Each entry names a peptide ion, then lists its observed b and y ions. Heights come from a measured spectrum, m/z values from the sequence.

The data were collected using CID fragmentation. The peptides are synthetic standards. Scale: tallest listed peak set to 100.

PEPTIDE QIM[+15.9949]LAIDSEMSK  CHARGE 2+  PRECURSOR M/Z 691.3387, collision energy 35
```text
234.145 5.83 "y2"
242.150 6.49 "b2"
365.185 12.15 "y3"
389.185 10.67 "b3"
405.189 2.63 "y7^2"
440.708 4.85 "y8^2"
494.228 10.58 "y4"
497.250 10.15 "y9^2"
502.269 13.95 "b4"
573.307 21.24 "b5"
581.260 36.74 "y5"
627.309 66.94 "y11^2"
686.391 1.84 "b6"
696.287 63.77 "y6"
801.417 9.38 "b7"
809.371 100.00 "y7"
880.408 59.52 "y8"
888.450 5.53 "b8"
993.492 33.01 "y9"
1017.492 11.29 "b9"
1140.527 31.30 "y10"
1148.533 5.59 "b10"
1235.565 26.68 "b11"
1253.612 10.89 "y11"
```

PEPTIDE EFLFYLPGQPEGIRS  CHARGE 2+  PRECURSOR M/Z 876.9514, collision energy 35
```text
262.151 0.68 "y2"
277.118 1.07 "b2"
375.235 0.23 "y3"
390.202 2.49 "b3"
422.220 0.03 "y8^2"
432.257 1.84 "y4"
470.746 0.54 "y9^2"
527.288 0.73 "y10^2"
537.271 3.11 "b4"
561.299 0.30 "y5"
608.820 0.31 "y11^2"
658.352 28.83 "y6"
682.354 13.98 "y12^2"
700.334 10.34 "b5"
738.896 1.67 "y13^2"
786.410 4.37 "y7"
813.418 41.24 "b6"
824.430 4.68 "b14^2"
843.432 3.25 "y8"
910.471 1.18 "b7"
940.485 100.00 "y9"
967.492 0.95 "b8"
1053.569 27.03 "y10"
1095.551 16.30 "b9"
1192.604 0.19 "b10"
1216.632 13.55 "y11"
1321.646 1.11 "b11"
1363.700 5.01 "y12"
1378.668 0.18 "b12"
1476.785 0.57 "y13"
1491.752 2.25 "b13"
```

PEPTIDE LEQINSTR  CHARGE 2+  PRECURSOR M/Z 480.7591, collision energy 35
```text
175.119 3.82 "y1"
239.124 0.90 "y4^2"
243.134 38.01 "b2"
276.167 7.27 "y2"
295.666 0.23 "y5^2"
359.696 26.95 "y6^2"
363.199 13.46 "y3"
371.193 29.79 "b3"
424.217 7.31 "y7^2"
477.242 2.90 "y4"
484.277 0.34 "b4"
590.326 43.87 "y5"
598.320 5.49 "b5"
685.352 2.30 "b6"
718.384 100.00 "y6"
786.399 1.49 "b7"
847.427 4.42 "y7"
```

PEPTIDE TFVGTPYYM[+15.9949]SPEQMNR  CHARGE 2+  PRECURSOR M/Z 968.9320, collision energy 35
```text
289.162 0.80 "y2"
348.192 1.47 "b3"
405.213 0.94 "b4"
420.202 4.15 "y3"
506.261 9.95 "b5"
548.261 4.62 "y4"
586.247 0.56 "y9^2"
603.314 0.87 "b6"
667.779 0.45 "y10^2"
677.304 0.95 "y5"
716.305 35.35 "y11^2"
766.829 8.50 "y12^2"
774.356 18.64 "y6"
795.340 23.94 "y13^2"
861.388 24.40 "y7"
918.408 1.30 "y15^2"
929.440 7.02 "b8"
1008.424 14.75 "y8"
1076.476 4.46 "b9"
1163.508 4.44 "b10"
1171.487 18.59 "y9"
1334.550 4.04 "y10"
1389.603 2.60 "b12"
1431.603 100.00 "y11"
1517.662 1.87 "b13"
1532.651 3.30 "y12"
1589.672 8.58 "y13"
1648.702 2.42 "b14"
1688.741 1.47 "y14"
1762.745 1.81 "b15"
```

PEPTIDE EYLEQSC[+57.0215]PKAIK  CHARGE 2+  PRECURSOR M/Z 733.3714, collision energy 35
```text
260.197 12.94 "y2"
293.113 16.41 "b2"
331.234 18.15 "y3"
402.226 0.99 "y7^2"
406.197 12.38 "b3"
459.329 4.40 "y4"
466.255 11.53 "y8^2"
530.776 19.60 "y9^2"
535.240 14.49 "b4"
556.382 57.47 "y5"
568.258 2.61 "b9^2"
587.318 78.47 "y10^2"
603.777 4.36 "b10^2"
660.319 10.89 "b11^2"
663.298 11.24 "b5"
668.850 39.28 "y11^2"
716.412 65.92 "y6"
750.330 4.64 "b6"
803.444 100.00 "y7"
910.361 11.52 "b7"
931.503 75.10 "y8"
1007.414 1.29 "b8"
1060.546 62.74 "y9"
1135.509 5.29 "b9"
1173.630 29.27 "y10"
1206.546 20.95 "b10"
1319.630 43.90 "b11"
1336.693 0.62 "y11"
```

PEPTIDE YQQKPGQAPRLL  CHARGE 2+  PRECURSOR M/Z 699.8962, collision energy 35
```text
245.186 0.54 "y2"
292.129 11.28 "b2"
349.221 0.12 "y6^2"
401.287 0.52 "y3"
420.188 8.51 "b3"
426.259 1.43 "y8^2"
490.306 3.01 "y9^2"
498.340 13.83 "y4"
499.756 0.14 "b9^2"
548.283 3.44 "b4"
554.335 3.70 "y10^2"
569.377 8.11 "y5"
577.807 4.12 "b10^2"
634.349 6.32 "b11^2"
645.336 1.59 "b5"
754.457 3.23 "y7"
830.416 2.32 "b7"
851.510 100.00 "y8"
901.453 4.54 "b8"
979.605 11.55 "y9"
998.505 0.20 "b9"
1107.663 6.19 "y10"
1235.722 0.08 "y11"
1267.691 0.09 "b11"
```

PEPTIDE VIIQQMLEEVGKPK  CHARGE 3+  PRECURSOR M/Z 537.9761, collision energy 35
```text
213.160 4.60 "b2"
215.145 0.02 "y4^2"
244.166 0.25 "y2"
264.679 0.05 "y5^2"
326.244 0.44 "b3"
329.200 0.03 "y6^2"
372.261 0.11 "y3"
393.721 0.35 "y7^2"
429.282 0.74 "y4"
450.263 0.21 "y8^2"
454.302 0.21 "b4"
515.784 0.51 "y9^2"
528.350 0.70 "y5"
579.813 1.89 "y10^2"
582.361 0.14 "b5"
643.842 5.21 "y11^2"
657.393 0.26 "y6"
684.881 0.11 "b12^2"
700.384 100.00 "y12^2"
713.401 0.31 "b6"
756.926 6.48 "y13^2"
786.436 0.31 "y7"
826.486 0.18 "b7"
899.520 0.08 "y8"
955.528 0.11 "b8"
1030.560 0.05 "y9"
1084.571 0.25 "b9"
1158.619 0.04 "y10"
1183.639 0.04 "b10"
1240.661 0.03 "b11"
```

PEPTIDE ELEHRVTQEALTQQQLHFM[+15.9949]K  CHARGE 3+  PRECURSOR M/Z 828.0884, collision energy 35
```text
243.134 1.14 "b2"
294.148 11.96 "y2"
333.172 0.81 "b5^2"
346.183 0.28 "y5^2"
372.177 2.12 "b3"
410.213 1.59 "y6^2"
433.230 3.19 "b7^2"
441.217 31.71 "y3"
474.242 4.14 "y7^2"
497.259 10.62 "b8^2"
509.235 4.63 "b4"
538.271 7.68 "y8^2"
561.781 43.19 "b9^2"
578.276 49.07 "y4"
588.795 92.87 "y9^2"
597.299 88.38 "b10^2"
645.337 22.42 "y10^2"
653.841 62.89 "b11^2"
665.337 8.59 "b5"
680.856 18.33 "y11^2"
691.360 27.32 "y5"
704.365 75.93 "b12^2"
745.377 10.35 "y12^2"
764.405 37.01 "b6"
768.394 31.52 "b13^2"
809.406 20.08 "y13^2"
819.418 100.00 "y6"
832.424 7.46 "b14^2"
859.930 6.54 "y14^2"
865.453 9.09 "b7"
896.453 57.18 "b15^2"
909.464 5.64 "y15^2"
947.477 27.66 "y7"
952.995 60.40 "b16^2"
987.515 7.81 "y16^2"
993.511 10.30 "b8"
1021.524 84.81 "b17^2"
1056.044 5.48 "y17^2"
1075.535 19.82 "y8"
1095.059 58.98 "b18^2"
1120.566 18.44 "y18^2"
1122.554 13.56 "b9"
1168.576 36.45 "b19^2"
1176.583 45.97 "y9"
1193.591 21.72 "b10"
1289.667 16.04 "y10"
1306.675 26.90 "b11"
1360.704 2.75 "y11"
1407.723 5.85 "b12"
1535.781 4.54 "b13"
1663.840 1.34 "b14"
1791.898 0.33 "b15"
1904.982 0.56 "b16"
```

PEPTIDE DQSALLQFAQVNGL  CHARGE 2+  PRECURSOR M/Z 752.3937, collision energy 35
```text
244.093 3.16 "b2"
303.166 16.08 "y3"
331.125 3.99 "b3"
402.162 20.65 "b4"
402.235 20.65 "y4"
515.246 44.92 "b5"
530.293 46.07 "y5"
601.330 69.68 "y6"
628.330 100.00 "b6"
756.389 9.66 "b7"
876.457 96.09 "y8"
903.457 71.92 "b8"
974.494 66.94 "b9"
989.541 55.13 "y9"
1102.553 71.58 "b10"
1102.625 71.58 "y10"
1173.663 7.76 "y11"
1201.621 64.75 "b11"
1260.695 5.88 "y12"
1315.664 6.51 "b12"
1372.686 1.91 "b13"
```

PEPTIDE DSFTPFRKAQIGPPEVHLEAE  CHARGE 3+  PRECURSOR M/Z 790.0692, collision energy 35
```text
348.140 2.51 "y3"
349.179 0.24 "y6^2"
350.135 9.66 "b3"
426.206 13.42 "b7^2"
451.182 24.64 "b4"
461.224 5.95 "y4"
462.227 2.18 "y8^2"
490.253 0.39 "b8^2"
510.753 9.85 "y9^2"
539.264 0.93 "y10^2"
548.235 0.64 "b5"
589.801 8.82 "b10^2"
598.283 20.78 "y5"
646.343 16.70 "b11^2"
659.836 4.50 "y12^2"
674.854 75.77 "b12^2"
695.304 4.08 "b6"
695.354 4.08 "y13^2"
697.352 25.42 "y6"
723.380 7.28 "b13^2"
759.402 4.54 "y14^2"
771.907 9.51 "b14^2"
826.394 1.72 "y7"
836.428 59.65 "b15^2"
837.452 18.93 "y15^2"
851.405 10.16 "b7"
885.962 84.70 "b16^2"
910.986 4.20 "y16^2"
923.447 11.46 "y8"
954.492 100.00 "b17^2"
959.513 86.20 "y17^2"
979.500 6.75 "b8"
1010.037 25.25 "y18^2"
1011.034 78.14 "b18^2"
1020.500 45.04 "y9"
1050.537 11.60 "b9"
1075.555 28.46 "b19^2"
1077.521 41.51 "y10"
1083.571 10.83 "y19^2"
1111.074 4.33 "b20^2"
1178.595 3.75 "b10"
1190.605 10.20 "y11"
1291.679 2.89 "b11"
1318.664 1.59 "y12"
1348.701 10.38 "b12"
1389.701 0.75 "y13"
1517.796 0.30 "y14"
1542.806 0.34 "b14"
1671.849 0.21 "b15"
1770.917 0.43 "b16"
```

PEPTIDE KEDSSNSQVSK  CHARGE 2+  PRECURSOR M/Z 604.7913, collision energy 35
```text
234.145 23.01 "y2"
331.143 6.94 "b6^2"
331.677 6.94 "y6^2"
373.172 5.34 "b3"
374.659 7.62 "b7^2"
438.688 6.30 "b8^2"
460.204 10.03 "b4"
461.272 28.54 "y4"
476.223 10.47 "y9^2"
531.739 5.54 "b10^2"
540.744 69.38 "y10^2"
547.236 45.04 "b5"
548.304 51.27 "y5"
661.279 9.88 "b6"
662.347 13.17 "y6"
748.311 65.09 "b7"
749.379 21.74 "y7"
836.411 100.00 "y8"
876.369 11.40 "b8"
951.438 81.93 "y9"
975.438 44.24 "b9"
1062.470 35.38 "b10"
1080.480 68.90 "y10"
```